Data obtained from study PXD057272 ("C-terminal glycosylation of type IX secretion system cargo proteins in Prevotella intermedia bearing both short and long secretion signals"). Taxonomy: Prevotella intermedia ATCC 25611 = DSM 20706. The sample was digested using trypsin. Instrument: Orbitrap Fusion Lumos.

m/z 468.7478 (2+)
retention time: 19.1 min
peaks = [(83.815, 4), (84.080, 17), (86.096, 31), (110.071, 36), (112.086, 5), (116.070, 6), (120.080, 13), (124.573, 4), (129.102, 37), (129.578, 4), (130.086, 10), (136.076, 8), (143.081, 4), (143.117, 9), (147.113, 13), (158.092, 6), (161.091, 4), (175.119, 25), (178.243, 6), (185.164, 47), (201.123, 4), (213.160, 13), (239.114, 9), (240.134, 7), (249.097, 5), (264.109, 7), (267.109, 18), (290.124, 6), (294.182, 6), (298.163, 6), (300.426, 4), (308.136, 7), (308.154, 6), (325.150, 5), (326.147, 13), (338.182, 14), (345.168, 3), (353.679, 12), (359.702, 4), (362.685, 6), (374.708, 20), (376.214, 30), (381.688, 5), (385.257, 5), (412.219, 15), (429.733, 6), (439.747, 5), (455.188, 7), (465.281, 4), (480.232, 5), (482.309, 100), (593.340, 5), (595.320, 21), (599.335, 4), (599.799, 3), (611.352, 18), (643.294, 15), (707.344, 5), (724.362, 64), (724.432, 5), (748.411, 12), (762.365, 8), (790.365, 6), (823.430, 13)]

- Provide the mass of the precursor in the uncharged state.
  Taking the proton mass 1.00728 off the m/z and then multiplying by 2 gives 935.481 Da.

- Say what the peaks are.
  y1 175.119; y3 385.257; y4 482.309; y5 611.352; y6 748.411; y6++ 374.708; b3 326.147; b4 455.188; b6++ 325.150; b7++ 381.688; y1-NH3 158.092; y4-NH3 465.281; y5-H2O 593.340; b3-H2O 308.136; a2 161.091; Imm-L/I 86.096; Imm-H 110.071; Imm-R-NH3 112.086

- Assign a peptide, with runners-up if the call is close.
  - STHEPPIR, high, 99%

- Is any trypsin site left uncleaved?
  None were missed.

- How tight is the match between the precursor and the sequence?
  Theoretical m/z = 468.7485, thus error = -1.5 ppm.